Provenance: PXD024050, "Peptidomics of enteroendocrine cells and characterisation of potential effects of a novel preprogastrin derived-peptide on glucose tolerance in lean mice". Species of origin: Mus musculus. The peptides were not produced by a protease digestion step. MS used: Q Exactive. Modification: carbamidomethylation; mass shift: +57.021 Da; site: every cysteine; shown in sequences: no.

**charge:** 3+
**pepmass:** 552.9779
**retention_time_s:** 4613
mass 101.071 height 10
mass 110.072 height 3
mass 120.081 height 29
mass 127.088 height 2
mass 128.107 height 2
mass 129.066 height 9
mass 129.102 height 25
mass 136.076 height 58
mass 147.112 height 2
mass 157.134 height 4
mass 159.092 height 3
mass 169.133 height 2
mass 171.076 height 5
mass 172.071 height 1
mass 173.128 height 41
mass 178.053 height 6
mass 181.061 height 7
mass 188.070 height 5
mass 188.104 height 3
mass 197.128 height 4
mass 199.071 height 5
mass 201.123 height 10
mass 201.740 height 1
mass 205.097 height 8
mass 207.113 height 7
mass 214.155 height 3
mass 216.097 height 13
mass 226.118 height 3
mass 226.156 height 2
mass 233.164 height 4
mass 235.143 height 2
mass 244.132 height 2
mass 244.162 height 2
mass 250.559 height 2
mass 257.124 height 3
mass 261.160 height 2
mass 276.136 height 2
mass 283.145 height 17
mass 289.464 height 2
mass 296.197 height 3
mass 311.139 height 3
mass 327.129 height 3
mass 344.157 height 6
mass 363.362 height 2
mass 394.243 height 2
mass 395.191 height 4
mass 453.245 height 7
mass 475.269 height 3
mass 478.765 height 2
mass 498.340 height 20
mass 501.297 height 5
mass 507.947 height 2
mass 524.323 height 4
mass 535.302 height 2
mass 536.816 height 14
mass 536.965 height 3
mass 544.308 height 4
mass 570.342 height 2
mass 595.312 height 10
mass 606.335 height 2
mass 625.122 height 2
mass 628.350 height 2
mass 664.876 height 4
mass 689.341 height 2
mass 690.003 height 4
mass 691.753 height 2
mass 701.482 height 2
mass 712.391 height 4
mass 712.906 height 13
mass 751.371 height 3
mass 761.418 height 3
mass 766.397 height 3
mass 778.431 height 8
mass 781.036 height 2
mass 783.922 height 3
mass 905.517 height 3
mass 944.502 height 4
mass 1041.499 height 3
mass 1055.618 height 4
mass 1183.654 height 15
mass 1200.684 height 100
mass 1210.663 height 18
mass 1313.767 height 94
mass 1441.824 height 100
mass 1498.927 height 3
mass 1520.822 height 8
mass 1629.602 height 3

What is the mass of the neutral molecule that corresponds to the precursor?
M = (m/z − 1.00728) × 3 = 1655.912 Da.

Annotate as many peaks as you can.
498.340 (y4), 501.297 (y8++), 536.816 (y9++), 1200.684 (y10), 1313.767 (y11), 1441.824 (y12), 778.431 (y13++), 216.097 (b2), 344.157 (b3), 1183.654 (y10-NH3), 712.906 (y12-NH3++), 199.071 (b2-NH3), 327.129 (b3-NH3), 188.104 (a2), 101.071 (imm Q), 120.081 (imm F)

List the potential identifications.
TNQIQAAFREPRLL
ID confidence: almost certain

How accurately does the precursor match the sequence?
The error is +0.7 ppm relative to the theoretical m/z of 552.9775.

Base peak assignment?
Peak at m/z 1441.824, assigned y12: the last 12 residues (QIQAAFREPRLL), charge 1+.

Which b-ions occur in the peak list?
b2 and b3.

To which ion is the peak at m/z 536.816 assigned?
Assignment for m/z 536.816: y9++, i.e. the last 9 residues (AAFREPRLL), charge 2+.